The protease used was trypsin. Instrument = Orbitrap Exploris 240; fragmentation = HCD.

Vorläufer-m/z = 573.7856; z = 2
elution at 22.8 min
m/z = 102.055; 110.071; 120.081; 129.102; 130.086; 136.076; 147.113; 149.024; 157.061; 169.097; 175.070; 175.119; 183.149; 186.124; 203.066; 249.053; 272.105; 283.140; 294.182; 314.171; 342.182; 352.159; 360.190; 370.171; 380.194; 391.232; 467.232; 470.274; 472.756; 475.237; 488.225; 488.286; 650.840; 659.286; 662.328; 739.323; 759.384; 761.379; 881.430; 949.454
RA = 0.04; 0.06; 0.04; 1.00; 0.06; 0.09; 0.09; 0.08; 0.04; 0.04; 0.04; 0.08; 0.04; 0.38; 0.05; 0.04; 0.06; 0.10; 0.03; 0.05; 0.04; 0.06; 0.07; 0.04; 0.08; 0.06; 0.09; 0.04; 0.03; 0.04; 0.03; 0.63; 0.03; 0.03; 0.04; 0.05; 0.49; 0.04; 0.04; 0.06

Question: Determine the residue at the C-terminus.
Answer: K (lysine).

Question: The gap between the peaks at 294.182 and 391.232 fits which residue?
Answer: The step is 97.050; proline (P) has residue mass 97.053 and matches it.

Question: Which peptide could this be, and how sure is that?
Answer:
1. SDGKPC[Propionamide]PPFK | 90%

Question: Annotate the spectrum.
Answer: y1 at 147.113, y2 at 294.182, y3 at 391.232, y4 at 488.286, y5 at 662.328, y6 at 759.384, y6(2+) at 380.194, y8(2+) at 472.756, b2 at 203.066, b6 at 659.286, y1-18 at 129.102, y1-17 at 130.086, y4-18 at 470.274, b4-18 at 370.171, b5-18 at 467.232, a2 at 175.070, internal GK at 186.124, internal PC[Propionamide] at 272.105, internal PPF at 342.182, imm F at 120.081

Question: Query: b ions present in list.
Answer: b2 and b6.

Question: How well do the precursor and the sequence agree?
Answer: m/z (calc) = 573.7842; error = +2.4 ppm.

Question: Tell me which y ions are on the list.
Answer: y1, y2, y3, y4, y5, y6 and y8.